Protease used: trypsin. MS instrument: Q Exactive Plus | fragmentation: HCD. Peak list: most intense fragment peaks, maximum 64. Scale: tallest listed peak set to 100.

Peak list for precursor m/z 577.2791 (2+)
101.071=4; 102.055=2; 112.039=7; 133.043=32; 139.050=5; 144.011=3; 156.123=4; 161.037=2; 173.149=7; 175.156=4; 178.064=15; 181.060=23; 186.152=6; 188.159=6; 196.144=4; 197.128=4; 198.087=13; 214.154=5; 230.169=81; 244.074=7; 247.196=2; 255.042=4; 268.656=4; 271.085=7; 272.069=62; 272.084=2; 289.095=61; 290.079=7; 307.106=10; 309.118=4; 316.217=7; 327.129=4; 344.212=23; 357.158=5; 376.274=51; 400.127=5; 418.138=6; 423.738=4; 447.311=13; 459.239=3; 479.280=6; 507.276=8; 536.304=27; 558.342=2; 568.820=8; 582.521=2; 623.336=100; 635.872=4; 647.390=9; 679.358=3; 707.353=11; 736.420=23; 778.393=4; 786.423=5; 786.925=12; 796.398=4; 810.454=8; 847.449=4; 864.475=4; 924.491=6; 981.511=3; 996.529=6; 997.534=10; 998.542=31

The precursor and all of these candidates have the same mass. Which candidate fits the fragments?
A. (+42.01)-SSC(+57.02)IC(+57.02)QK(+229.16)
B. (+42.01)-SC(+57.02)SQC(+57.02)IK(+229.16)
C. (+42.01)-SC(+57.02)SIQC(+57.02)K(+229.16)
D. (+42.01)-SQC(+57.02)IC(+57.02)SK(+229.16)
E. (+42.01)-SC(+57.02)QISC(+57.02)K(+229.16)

Answer: E ((+42.01)-SC(+57.02)QISC(+57.02)K(+229.16)).

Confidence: secure
Peak identities: 101.071 is imm(Q), 102.055 is a1, 133.043 is imm(C(cam)), 230.169 is tag ion, 272.069 is b2-H2O, 290.079 is b2, 376.274 is y1, 400.127 is b3-H2O, 418.138 is b3, 423.738 is y5-H2O^2, 536.304 is y2, 623.336 is y3, 736.420 is y4, 847.449 is y5-NH3, 864.475 is y5